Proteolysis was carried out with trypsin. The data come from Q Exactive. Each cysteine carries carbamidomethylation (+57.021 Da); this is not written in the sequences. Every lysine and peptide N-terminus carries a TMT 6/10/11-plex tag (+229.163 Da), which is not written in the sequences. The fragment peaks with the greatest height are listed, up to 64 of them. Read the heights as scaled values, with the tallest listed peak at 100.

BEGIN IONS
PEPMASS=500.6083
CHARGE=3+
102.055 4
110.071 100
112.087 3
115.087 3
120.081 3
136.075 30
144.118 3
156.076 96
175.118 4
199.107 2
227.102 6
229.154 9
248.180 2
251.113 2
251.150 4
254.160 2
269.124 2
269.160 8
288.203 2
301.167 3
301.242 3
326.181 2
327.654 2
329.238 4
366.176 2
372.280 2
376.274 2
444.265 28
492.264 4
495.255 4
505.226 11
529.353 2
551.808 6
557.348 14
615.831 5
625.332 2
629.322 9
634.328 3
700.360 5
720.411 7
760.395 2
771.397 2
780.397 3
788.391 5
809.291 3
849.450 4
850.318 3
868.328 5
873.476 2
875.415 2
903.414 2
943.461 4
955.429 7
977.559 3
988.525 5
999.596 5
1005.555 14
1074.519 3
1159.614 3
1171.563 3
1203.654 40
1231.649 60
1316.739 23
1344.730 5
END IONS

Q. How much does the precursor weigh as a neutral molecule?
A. 1498.803 Da, calculated as (m/z − 1.00728) × 3.

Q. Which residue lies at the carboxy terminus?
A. Histidine, H.

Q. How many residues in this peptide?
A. 10 amino acid residues.

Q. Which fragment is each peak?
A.
- 156.076: y1+
- 269.160: y2+
- 495.255: y4+
- 326.181: y5++
- 780.397: y6+
- 943.461: y7+
- 1171.563: y9+
- 329.238: b1+
- 444.265: b2+
- 557.348: b3+
- 720.411: b4+
- 849.450: b5+
- 1005.555: b6+
- 551.808: b7++
- 1231.649: b8+
- 1344.730: b9+
- 251.150: y2-H2O+
- 634.328: y5-NH3+
- 988.525: b6-NH3+
- 301.242: a1+
- 529.353: a3+
- 977.559: a6+
- 1203.654: a8+
- 1316.739: a9+
- 199.107: internal PE-CO
- 227.102: internal PE
- 254.160: internal RP
- 102.055: imm E
- 110.071: imm H
- 112.087: imm R-NH3
- 136.075: imm Y

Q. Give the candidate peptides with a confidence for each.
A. VDLYERPELH
Confidence: almost certain
Also possible: none close

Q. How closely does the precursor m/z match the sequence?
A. Computed m/z 500.6067, giving +3.2 ppm error.